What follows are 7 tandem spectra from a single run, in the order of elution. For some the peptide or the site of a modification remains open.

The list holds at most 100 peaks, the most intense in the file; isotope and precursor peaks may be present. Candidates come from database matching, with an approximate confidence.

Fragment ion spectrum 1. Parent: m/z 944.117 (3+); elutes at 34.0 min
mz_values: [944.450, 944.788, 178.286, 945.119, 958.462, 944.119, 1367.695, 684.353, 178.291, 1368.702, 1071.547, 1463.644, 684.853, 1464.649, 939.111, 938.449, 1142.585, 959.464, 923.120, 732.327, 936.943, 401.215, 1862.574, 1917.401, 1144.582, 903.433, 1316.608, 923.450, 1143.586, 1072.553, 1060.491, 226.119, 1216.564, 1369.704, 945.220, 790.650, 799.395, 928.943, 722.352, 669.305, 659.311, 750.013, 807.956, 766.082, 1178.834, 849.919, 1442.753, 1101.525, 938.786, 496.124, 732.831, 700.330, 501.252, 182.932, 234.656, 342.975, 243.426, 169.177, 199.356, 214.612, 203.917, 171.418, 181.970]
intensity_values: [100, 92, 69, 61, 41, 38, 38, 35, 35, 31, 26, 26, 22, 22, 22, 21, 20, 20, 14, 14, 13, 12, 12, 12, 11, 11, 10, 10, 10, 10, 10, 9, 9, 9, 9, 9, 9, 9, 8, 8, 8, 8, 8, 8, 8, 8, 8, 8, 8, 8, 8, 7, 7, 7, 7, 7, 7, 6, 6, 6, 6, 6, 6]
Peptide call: LLGSFNHGSM[Oxidation]ANAM[Oxidation]PQALGAQATEPER (confidence 90%)
Stretches of unproven order: L1-M10, A11-A13, P15-Q16, G19-E24, P25-R27
Fragment assignments: precursor+++ 13C 944.450, precursor+++ 13C2 944.788, precursor+++ 13C3 945.119, y9 958.462, precursor+++ 944.119, y13 1367.695, y13++ 684.353, y13 13C 1368.702, y10 1071.547, b14 1463.644, y13++ 13C 684.853, b14 13C 1464.649, precursor-NH3+++ 938.449, y11 1142.585, y9 13C 959.464, b14++ 732.327, b18++ 936.943, y3 401.215, y11 13C2 1144.582, b13 1316.608, y11 13C 1143.586, y10 13C 1072.553, b10 1060.491, int. PQ 226.119, y13 13C2 1369.704, precursor-NH3+++ 13C 938.786, b14++ 13C 732.831

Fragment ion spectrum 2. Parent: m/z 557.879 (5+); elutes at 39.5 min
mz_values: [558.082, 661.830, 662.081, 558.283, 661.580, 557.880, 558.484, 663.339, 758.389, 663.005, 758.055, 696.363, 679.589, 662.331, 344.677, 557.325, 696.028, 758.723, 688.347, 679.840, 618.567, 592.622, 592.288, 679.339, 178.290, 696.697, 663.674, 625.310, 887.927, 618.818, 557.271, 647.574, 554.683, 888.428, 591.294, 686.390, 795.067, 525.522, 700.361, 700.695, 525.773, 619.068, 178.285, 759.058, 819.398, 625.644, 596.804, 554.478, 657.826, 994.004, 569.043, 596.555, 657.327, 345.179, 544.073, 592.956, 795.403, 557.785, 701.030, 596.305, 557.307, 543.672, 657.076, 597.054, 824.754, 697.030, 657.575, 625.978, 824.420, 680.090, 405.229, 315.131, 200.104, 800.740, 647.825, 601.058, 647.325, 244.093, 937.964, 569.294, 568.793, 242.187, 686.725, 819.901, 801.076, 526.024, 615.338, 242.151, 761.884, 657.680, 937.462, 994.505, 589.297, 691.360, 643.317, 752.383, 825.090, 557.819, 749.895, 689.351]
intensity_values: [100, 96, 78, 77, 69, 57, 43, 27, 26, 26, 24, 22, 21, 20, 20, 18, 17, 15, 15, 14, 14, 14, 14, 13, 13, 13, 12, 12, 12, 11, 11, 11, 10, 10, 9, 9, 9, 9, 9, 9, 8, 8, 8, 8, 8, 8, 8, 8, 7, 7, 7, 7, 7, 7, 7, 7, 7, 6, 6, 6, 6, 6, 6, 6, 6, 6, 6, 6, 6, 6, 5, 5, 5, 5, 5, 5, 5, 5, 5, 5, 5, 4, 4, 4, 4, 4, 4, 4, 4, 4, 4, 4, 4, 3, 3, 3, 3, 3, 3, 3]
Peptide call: AAGDAQWVLVHDAARPC[Carbamidomethyl]LHQDDLAR (confidence 99%)
Stretches of unproven order: A2-G3, A13-Q20, D21-R25
Fragment assignments: precursor^5 13C 558.082, precursor^5 13C2 558.283, precursor^5 557.880, precursor^5 13C3 558.484, y17+++ 13C 663.339, y19+++ 13C 758.389, y17+++ 663.005, y19+++ 758.055, y18+++ 13C 696.363, y18+++ 696.028, y19+++ 13C2 758.723, y15+++ 13C 592.622, y15+++ 592.288, y18+++ 13C2 696.697, y17+++ 13C2 663.674, y16+++ 625.310, y15++ 887.927, precursor-NH3^5 13C 554.683, y15++ 13C 888.428, y19+++ 13C3 759.058, y14++ 819.398, y16+++ 13C 625.644, precursor-NH3^5 554.478, y17++ 994.004, y15+++ 13C2 592.956, y24^5 543.672, y21+++ 13C 824.754, y18+++ 13C3 697.030, y16+++ 13C2 625.978, y21+++ 824.420, b4 315.131, b3 200.104, y20+++ 800.740, int. AGD 244.093, y16++ 13C 937.964, y14++ 13C 819.901, y20+++ 13C 801.076, y13++ 761.884, y16++ 937.462, y17++ 13C 994.505, y5 589.297, y21+++ 13C2 825.090

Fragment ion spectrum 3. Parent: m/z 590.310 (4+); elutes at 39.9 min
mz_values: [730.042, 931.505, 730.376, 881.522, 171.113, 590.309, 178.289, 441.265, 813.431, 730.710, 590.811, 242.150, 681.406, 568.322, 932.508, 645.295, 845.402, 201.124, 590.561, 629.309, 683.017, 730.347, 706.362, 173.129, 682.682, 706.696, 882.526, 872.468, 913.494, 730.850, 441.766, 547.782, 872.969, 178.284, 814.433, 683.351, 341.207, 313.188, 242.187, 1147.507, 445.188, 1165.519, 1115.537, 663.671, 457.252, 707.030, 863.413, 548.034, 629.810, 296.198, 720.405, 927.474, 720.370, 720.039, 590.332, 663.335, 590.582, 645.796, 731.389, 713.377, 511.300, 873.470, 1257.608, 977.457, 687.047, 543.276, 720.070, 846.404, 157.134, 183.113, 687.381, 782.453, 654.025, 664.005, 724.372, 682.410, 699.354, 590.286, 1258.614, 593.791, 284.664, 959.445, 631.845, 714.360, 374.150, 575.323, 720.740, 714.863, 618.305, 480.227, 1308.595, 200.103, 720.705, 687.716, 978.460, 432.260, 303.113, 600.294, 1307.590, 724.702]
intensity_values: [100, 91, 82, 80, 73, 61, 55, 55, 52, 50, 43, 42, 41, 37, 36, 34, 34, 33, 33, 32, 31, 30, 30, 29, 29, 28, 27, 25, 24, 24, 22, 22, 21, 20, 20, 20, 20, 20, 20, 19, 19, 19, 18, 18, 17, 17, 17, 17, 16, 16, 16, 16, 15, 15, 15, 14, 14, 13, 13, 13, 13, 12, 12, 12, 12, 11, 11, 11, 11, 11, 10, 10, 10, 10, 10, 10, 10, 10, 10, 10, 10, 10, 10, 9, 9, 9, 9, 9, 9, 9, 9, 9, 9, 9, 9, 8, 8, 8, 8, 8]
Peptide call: ALGRDGM[Oxidation]IEVTVTIRDNQPEK (confidence 85%)
Stretches of unproven order: A1-G3, R4-E9, V10-R15, N17-K21
Fragment assignments: precursor++++ 590.309, precursor++++ 13C2 590.811, b3 242.150, precursor++++ 13C 590.561, y6 730.347, y18+++ 706.362, y18+++ 13C 706.696, b16++ 872.468, b16++ 13C 872.969, y18+++ 13C2 707.030, b16++ 13C2 873.470, a2 157.134, b9 959.445, b9++ 480.227

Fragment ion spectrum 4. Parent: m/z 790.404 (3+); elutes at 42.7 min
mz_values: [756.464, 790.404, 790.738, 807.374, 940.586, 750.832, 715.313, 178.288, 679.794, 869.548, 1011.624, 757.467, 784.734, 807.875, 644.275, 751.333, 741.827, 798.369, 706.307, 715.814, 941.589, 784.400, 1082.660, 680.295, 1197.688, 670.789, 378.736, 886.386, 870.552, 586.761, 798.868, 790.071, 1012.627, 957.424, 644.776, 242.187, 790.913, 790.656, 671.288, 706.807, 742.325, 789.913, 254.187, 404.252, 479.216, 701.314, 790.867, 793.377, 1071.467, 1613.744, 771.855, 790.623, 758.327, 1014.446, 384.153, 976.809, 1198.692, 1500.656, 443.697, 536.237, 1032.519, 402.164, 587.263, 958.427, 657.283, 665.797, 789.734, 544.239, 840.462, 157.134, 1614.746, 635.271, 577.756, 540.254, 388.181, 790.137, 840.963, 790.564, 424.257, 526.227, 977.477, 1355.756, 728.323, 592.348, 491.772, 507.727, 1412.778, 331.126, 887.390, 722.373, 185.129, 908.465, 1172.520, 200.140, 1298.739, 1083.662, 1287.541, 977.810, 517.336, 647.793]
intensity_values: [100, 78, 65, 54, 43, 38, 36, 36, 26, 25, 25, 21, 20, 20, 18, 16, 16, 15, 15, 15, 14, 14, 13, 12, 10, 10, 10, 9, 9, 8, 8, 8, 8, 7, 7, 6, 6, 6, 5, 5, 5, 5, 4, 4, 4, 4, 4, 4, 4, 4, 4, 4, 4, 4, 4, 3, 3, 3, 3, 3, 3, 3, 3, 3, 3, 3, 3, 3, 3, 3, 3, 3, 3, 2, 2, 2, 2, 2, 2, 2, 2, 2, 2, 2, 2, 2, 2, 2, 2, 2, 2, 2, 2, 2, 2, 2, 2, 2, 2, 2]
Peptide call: GGGRPDM[Oxidation]AQAGGTDAAALPAALASVK (confidence 99%)
Stretches of unproven order: G1-D6, M7-A8, P19-A21, A23-K26
Fragment assignments: y8 756.464, precursor+++ 790.404, b18++ 807.374, y10 940.586, b17++ 750.832, b16++ 715.313, b15++ 679.794, y9 869.548, y11 1011.624, y8 13C 757.467, precursor-H2O+++ 13C 784.734, b18++ 13C 807.875, b14++ 644.275, b17++ 13C 751.333, b17-H2O++ 741.827, b18-H2O++ 798.369, b16-H2O++ 706.307, b16++ 13C 715.814, y10 13C 941.589, precursor-H2O+++ 784.400, y12 1082.660, b15++ 13C 680.295, y13 1197.688, b15-H2O++ 670.789, y8++ 378.736, b9 886.386, y9 13C 870.552, b13++ 586.761, b18-H2O++ 13C 798.868, y11 13C 1012.627, b10 957.424, b14++ 13C 644.776, b15-H2O++ 13C 671.288, b16-H2O++ 13C 706.807, b17-H2O++ 13C 742.325, y4 404.252, b10++ 479.216, b12 1071.467, b18 1613.744, b8 758.327, b11 1014.446, y13 13C 1198.692, b17 1500.656, b9++ 443.697, b12++ 536.237, b13++ 13C 587.263, b10 13C 958.427, int. AL-CO 157.134, b18 13C 1614.746, b14-H2O++ 635.271, b13-H2O++ 577.756, b6 540.254, int. PAALA 424.257, y15 1355.756, b11++ 507.727, y16 1412.778, int. GGTD 331.126, b9 13C 887.390, int. AL 185.129, b13 1172.520, y14 1298.739, y12 13C 1083.662, b14 1287.541, y5 517.336

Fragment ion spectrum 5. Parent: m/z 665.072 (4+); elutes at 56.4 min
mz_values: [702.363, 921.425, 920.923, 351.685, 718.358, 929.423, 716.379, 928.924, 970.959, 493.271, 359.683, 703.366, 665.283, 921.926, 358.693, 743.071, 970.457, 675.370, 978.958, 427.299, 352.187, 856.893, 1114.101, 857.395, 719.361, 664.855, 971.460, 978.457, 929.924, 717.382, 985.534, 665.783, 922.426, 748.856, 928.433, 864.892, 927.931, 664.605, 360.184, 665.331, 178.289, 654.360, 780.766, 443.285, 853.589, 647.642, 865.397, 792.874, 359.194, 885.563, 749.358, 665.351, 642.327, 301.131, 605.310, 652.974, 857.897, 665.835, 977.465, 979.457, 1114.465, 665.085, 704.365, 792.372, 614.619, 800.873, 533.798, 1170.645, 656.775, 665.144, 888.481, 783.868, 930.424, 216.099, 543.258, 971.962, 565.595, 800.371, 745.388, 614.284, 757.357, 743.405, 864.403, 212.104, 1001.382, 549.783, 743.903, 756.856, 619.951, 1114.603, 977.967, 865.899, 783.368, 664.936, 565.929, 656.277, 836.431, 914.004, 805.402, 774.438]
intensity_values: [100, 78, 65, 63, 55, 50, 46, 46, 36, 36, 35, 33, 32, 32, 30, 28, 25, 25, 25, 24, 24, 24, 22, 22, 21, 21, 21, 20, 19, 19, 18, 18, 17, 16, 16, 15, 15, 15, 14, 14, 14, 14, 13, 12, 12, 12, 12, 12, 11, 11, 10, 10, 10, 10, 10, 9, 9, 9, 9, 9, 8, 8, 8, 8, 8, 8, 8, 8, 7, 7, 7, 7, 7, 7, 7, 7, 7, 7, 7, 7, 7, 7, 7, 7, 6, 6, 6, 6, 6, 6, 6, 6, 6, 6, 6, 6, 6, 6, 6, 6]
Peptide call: HYEIVFMVHPDQSEQVPGM[Oxidation]IER (confidence 50%); else HYEIVFM[Oxidation]VHPDQSEQVPGMIER (confidence 45%)
Fragment assignments for the leading candidate: b15++ 13C 921.425, b15++ 920.923, y6 718.358, b16++ 13C 970.959, y6++ 359.683, b15++ 13C2 921.926, b16++ 970.457, b14++ 856.893, b14++ 13C 857.395, y6 13C 719.361, b16++ 13C2 971.460, b15++ 13C3 922.426, b12++ 748.856, y6++ 13C 360.184, y6-CH4SO 654.360, b13++ 13C 792.874, b12++ 13C 749.358, b5 642.327, b2 301.131, b14++ 13C2 857.897, b13++ 792.372, b15+++ 13C 614.619, b13-H2O++ 13C 783.868, b4 543.258, b16++ 13C3 971.962, b15+++ 614.284, b13-H2O++ 783.368

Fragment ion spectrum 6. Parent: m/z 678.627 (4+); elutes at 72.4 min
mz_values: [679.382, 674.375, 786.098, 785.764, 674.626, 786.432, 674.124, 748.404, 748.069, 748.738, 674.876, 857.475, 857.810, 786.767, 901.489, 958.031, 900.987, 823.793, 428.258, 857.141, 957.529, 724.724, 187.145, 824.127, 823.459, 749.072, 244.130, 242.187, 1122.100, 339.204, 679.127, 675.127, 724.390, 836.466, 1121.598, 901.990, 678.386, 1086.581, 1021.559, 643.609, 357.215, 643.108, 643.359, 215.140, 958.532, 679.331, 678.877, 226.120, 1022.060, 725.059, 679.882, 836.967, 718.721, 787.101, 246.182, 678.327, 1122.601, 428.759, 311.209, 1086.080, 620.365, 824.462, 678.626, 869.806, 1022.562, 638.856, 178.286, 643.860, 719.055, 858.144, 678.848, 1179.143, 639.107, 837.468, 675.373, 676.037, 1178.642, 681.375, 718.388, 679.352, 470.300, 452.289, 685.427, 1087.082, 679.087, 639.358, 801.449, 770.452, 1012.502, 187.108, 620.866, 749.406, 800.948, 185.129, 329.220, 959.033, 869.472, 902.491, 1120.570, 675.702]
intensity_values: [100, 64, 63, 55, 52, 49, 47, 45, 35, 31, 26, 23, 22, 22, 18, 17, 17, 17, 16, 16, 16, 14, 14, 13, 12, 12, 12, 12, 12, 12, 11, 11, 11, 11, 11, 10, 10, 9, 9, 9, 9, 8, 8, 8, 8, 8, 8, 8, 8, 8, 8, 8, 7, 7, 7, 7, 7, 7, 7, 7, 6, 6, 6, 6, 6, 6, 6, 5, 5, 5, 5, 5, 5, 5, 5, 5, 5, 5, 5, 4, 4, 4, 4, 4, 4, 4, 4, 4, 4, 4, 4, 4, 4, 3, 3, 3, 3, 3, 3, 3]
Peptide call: AATILAEQLEAFVDLRDVRQPEVK (confidence 99%)
Stretches of unproven order: F12-D14, L15-D17, V18-E22, V23-K24
Fragment assignments: precursor-NH3++++ 674.375, y20+++ 13C 786.098, y20+++ 785.764, precursor-NH3++++ 13C 674.626, y20+++ 13C2 786.432, precursor-H2O++++ 674.124, y19+++ 13C 748.404, y19+++ 748.069, y19+++ 13C2 748.738, precursor-NH3++++ 13C2 674.876, y22+++ 13C 857.475, y22+++ 13C2 857.810, y20+++ 13C3 786.767, y15++ 13C 901.489, y16++ 13C 958.031, y15++ 900.987, y21+++ 13C 823.793, y7++ 428.258, y22+++ 857.141, y16++ 957.529, y18+++ 13C 724.724, int. TI-CO 187.145, y21+++ 13C2 824.127, y21+++ 823.459, y19+++ 13C3 749.072, b3 244.130, y19++ 13C 1122.100, b4-H2O 339.204, precursor++++ 13C2 679.127, precursor-NH3++++ 13C3 675.127, y18+++ 724.390, y14++ 836.466, y19++ 1121.598, y15++ 13C2 901.990, y18++ 13C 1086.581, y17++ 1021.559, y22++++ 13C2 643.609, b4 357.215, y22++++ 643.108, y22++++ 13C 643.359, int. TI 215.140, y16++ 13C2 958.532, precursor++++ 13C 678.877, b3-H2O 226.120, y17++ 13C 1022.060, y18+++ 13C2 725.059, y14++ 13C 836.967, y2 246.182, y19++ 13C2 1122.601, y7++ 13C 428.759, y18++ 1086.080, y10++ 620.365, y21+++ 13C3 824.462, precursor++++ 678.626, y17++ 13C2 1022.562, y22++++ 13C3 643.860, y22+++ 13C3 858.144, y14++ 13C2 837.468, y17+++ 681.375, b5 470.300, b5-H2O 452.289, y18++ 13C2 1087.082, y13++ 13C 801.449, y10++ 13C 620.866, y13++ 800.948, int. LA 185.129, a4 329.220, y16++ 13C3 959.033, y15++ 13C3 902.491

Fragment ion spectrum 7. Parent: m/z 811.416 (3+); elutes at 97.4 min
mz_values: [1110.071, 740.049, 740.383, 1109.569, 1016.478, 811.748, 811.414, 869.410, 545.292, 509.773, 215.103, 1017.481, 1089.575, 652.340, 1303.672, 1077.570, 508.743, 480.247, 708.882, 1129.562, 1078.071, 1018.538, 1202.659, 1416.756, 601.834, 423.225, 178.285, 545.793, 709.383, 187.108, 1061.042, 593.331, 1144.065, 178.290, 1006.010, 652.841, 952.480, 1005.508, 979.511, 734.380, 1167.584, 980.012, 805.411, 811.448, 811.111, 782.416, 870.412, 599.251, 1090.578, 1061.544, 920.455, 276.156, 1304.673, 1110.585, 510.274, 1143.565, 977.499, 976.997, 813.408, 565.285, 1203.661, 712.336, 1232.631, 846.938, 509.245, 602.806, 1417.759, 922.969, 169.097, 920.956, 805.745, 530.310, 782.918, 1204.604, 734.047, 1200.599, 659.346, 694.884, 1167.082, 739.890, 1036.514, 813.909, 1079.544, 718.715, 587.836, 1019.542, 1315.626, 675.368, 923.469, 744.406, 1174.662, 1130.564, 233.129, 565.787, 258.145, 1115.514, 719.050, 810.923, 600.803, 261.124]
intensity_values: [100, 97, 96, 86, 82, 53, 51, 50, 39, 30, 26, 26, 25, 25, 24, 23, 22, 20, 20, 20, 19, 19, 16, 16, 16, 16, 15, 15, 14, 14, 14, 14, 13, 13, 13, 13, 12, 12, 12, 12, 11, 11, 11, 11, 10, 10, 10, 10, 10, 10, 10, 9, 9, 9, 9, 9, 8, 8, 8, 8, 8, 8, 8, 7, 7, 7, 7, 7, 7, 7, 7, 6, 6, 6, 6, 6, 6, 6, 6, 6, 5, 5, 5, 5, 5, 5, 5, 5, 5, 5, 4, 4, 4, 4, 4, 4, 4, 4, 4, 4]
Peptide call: VDPYLRPLYDALFEM[Oxidation]LGFEK (confidence 99%)
Stretches of unproven order: P7-Y9
Fragment assignments: y18++ 13C 1110.071, y18+++ 740.049, y18+++ 13C 740.383, y18++ 1109.569, y8 1016.478, precursor+++ 13C 811.748, precursor+++ 811.414, y7 869.410, b2 215.103, y8 13C 1017.481, b11++ 652.340, b11 1303.672, y18-CH4SO++ 1077.570, y8++ 508.743, y4 480.247, b12++ 708.882, y9 1129.562, y18-CH4SO++ 13C 1078.071, b12 1416.756, y3 423.225, b12++ 13C 709.383, a2 187.108, y17++ 1061.042, y5 593.331, b19++ 13C 1144.065, b17++ 13C 1006.010, b11++ 13C 652.841, y8-CH4SO 952.480, b17++ 1005.508, y16++ 979.511, y19++ 13C 1167.584, y16++ 13C 980.012, precursor-H2O+++ 805.411, b13++ 782.416, y7 13C 870.412, y17++ 13C 1061.544, b15++ 920.455, y2 276.156, b11 13C 1304.673, b19++ 1143.565, b16++ 13C 977.499, b16++ 976.997, y9++ 565.285, b10 1232.631, b14++ 846.938, y8++ 13C 509.245, b12 13C 1417.759, y15++ 922.969, b15++ 13C 920.956, precursor-H2O+++ 13C 805.745, int. PYLR 530.310, b13++ 13C 782.918, y10 1200.599, y19++ 1167.082, y11 1315.626, y15++ 13C 923.469, b6 744.406, y9 13C 1130.564, int. PY-CO 233.129, y9++ 13C 565.787, y2-H2O 258.145, y10++ 600.803, int. PY 261.124

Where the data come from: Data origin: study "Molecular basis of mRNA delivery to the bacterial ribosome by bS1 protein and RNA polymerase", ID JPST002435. The sample analysed here came from Escherichia coli. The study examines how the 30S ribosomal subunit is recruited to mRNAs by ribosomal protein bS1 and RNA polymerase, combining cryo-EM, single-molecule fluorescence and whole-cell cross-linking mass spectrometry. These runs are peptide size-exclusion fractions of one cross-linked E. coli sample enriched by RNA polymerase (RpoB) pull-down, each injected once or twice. The sample: fraction: peptide SEC fraction 7. enzyme=trypsin. Instrument = Orbitrap Fusion Lumos; fragmentation = HCD.